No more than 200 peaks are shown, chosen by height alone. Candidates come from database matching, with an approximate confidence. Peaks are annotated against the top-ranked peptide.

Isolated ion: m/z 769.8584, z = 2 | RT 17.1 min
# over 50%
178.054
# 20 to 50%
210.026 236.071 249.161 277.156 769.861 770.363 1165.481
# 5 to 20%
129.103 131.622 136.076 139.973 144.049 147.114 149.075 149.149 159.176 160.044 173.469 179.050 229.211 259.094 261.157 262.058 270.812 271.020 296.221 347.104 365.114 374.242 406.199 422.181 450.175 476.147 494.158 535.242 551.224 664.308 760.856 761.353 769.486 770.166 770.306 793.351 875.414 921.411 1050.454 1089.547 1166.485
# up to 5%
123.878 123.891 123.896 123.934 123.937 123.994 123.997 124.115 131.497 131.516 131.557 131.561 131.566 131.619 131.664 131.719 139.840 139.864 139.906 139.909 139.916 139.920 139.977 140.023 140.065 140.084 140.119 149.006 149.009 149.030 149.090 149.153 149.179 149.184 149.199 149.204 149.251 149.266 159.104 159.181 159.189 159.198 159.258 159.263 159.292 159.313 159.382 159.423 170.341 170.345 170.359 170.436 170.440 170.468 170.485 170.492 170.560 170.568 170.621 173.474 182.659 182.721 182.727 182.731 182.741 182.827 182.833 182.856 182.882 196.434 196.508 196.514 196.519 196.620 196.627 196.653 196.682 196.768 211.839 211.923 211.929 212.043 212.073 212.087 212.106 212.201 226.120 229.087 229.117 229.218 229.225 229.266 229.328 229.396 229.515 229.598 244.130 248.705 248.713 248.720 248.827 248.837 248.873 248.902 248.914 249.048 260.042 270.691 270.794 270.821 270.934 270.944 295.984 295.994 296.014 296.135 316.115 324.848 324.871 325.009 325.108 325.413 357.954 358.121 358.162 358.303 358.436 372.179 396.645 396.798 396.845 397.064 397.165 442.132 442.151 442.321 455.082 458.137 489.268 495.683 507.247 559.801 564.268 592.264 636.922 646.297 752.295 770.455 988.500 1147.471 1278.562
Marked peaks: 147.114 = y1, 261.157 = y2, 374.242 = y3, 489.268 = y4, 875.414 = y7, 988.500 = y8, 1089.547 = y9, 450.175 = b5, 551.224 = b6, 664.308 = b7, 793.351 = b8, 921.411 = b9, 1050.454 = b10, 1165.481 = b11, 1278.562 = b12, 129.103 = y1-H2O, 244.130 = y2-NH3, 646.297 = b7-H2O, 1147.471 = b11-H2O, 422.181 = a5, 760.856 = precursor-H2O^2+, 769.861 = precursor^2+, 761.353 = precursor-H2O^2+ 13C, 770.363 = precursor^2+ 13C, 1166.485 = b11 13C
Likeliest peptide: (pyro)-QGGSHTLEQEDINK
Certainty: 99%
Other contenders: -
Matched intensity: 19%
Precursor neutral mass: 1537.702 Da
Residues the ladder does not order: Q1-H5

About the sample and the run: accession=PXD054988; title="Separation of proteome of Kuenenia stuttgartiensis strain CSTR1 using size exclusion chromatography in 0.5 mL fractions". Sampled organism(s): Candidatus Kuenenia stuttgartensis. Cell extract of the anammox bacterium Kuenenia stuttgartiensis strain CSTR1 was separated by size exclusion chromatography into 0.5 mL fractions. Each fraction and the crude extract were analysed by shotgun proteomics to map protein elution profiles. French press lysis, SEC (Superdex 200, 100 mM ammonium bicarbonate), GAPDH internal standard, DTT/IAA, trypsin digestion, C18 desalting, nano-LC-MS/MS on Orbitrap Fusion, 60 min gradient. Recorded for this sample: run type: fraction series; strain: CSTR1; material: cell extract; extract: size exclusion fraction F17 (0.5 mL); fraction: F17. Protease used: trypsin. The measurements used Orbitrap Fusion as the mass spectrometer and HCD for fragmentation.